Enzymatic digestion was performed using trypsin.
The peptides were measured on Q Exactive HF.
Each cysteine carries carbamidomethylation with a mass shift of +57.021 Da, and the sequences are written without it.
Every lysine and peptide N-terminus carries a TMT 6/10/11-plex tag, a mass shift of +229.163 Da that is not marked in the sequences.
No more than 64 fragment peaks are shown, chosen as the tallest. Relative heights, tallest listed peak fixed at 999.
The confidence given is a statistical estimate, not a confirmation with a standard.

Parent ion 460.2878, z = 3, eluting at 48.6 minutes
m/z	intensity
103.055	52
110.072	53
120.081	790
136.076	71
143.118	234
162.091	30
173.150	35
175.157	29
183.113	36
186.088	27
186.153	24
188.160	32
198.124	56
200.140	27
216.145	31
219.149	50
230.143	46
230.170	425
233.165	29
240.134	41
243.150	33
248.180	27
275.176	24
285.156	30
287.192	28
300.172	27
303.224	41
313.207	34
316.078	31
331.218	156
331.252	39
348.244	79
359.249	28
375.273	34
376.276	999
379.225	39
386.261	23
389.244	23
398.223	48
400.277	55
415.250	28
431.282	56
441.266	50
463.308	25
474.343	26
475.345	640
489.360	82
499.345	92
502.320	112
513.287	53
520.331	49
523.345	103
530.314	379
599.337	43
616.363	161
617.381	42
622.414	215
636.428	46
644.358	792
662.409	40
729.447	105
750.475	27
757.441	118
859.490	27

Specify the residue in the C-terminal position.
That is lysine (K).

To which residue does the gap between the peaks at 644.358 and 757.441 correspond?
A gap of 113.083 fits leucine or isoleucine (L/I), residue mass 113.084.

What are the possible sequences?
TQANLFVK
Assignment confidence: 99%

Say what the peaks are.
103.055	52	none
110.072	53	none
120.081	790	Imm-F
136.076	71	none
143.118	234	none
162.091	30	none
173.150	35	none
175.157	29	none
183.113	36	none
186.088	27	int(AN)
186.153	24	none
188.160	32	none
198.124	56	none
200.140	27	none
216.145	31	none
219.149	50	none
230.143	46	none
230.170	425	whole tag
233.165	29	none
240.134	41	none
243.150	33	none
248.180	27	none
275.176	24	none
285.156	30	none
287.192	28	none
300.172	27	none
303.224	41	a1
313.207	34	none
316.078	31	none
331.218	156	b1
331.252	39	none
348.244	79	none
359.249	28	y1-NH3
375.273	34	none
376.276	999	y1
379.225	39	none
386.261	23	none
389.244	23	none
398.223	48	none
400.277	55	none
415.250	28	none
431.282	56	a2
441.266	50	b2-H2O
463.308	25	none
474.343	26	none
475.345	640	y2
489.360	82	none
499.345	92	none
502.320	112	a3
513.287	53	b3-NH3
520.331	49	none
523.345	103	none
530.314	379	b3
599.337	43	none
616.363	161	a4
617.381	42	none
622.414	215	y3
636.428	46	none
644.358	792	b4
662.409	40	none
729.447	105	a5
750.475	27	none
757.441	118	b5
859.490	27	none

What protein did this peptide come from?
Titin (Ttn, A2ASS6), residues 14063 to 14070.